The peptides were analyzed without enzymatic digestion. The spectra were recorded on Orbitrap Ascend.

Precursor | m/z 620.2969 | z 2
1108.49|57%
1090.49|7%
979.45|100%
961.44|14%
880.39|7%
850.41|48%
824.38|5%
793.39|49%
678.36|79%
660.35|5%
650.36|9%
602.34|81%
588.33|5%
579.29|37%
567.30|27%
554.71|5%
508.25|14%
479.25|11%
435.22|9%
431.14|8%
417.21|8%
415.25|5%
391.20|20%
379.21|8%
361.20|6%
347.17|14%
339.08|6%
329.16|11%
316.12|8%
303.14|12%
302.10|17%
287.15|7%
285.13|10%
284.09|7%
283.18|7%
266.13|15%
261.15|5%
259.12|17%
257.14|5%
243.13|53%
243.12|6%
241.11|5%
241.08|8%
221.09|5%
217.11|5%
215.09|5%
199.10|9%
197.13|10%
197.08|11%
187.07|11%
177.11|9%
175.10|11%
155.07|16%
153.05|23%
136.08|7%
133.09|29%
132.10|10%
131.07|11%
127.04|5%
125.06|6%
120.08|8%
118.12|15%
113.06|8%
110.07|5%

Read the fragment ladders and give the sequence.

For the precursor at m/z 620.2969 in charge state 2+, the neutral mass is 1238.579 Da.

The b-ion series, read from the N-terminus, with a start of 1.007 (one proton):
b2 266.13: +265.12 = a mass that would fit H + Q
b3 379.21: +113.08 = L/I
b4 508.25: +129.04 = E
b5 579.29: +71.04 = A
b6 678.36: +99.07 = V
b7 793.39: +115.03 = D
b8 850.41: +57.02 = G
b9 979.45: +129.04 = E
b10 1108.49: +129.04 = E
What remains between the final b ion and the whole peptide (MH+, less water)? 113.09 = L/I

What the steps support is [265.12]LEAVDGEEL; they leave the rest open. I and L are not distinguished.

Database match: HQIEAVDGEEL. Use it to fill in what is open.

265.12 Da is HQ, whose residues add up to 265.117.
Peptide mass: 1238.578 Da (calculated).

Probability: 99%
Marked peaks: 110.07 (Imm-H), 132.10 (y1), 187.07 (GE internal), 243.13 (y2-H2O), 261.15 (y2), 266.13 (b2), 284.09 (DGE-H2O internal), 302.10 (DGE internal), 316.12 (GEE internal), 361.20 (b3-H2O), 379.21 (b3), 431.14 (DGEE internal), 508.25 (b4), 579.29 (b5), 650.36 (a6), 660.35 (b6-H2O), 678.36 (b6), 793.39 (b7), 850.41 (b8), 961.44 (b9-H2O), 979.45 (b9), 1108.49 (b10)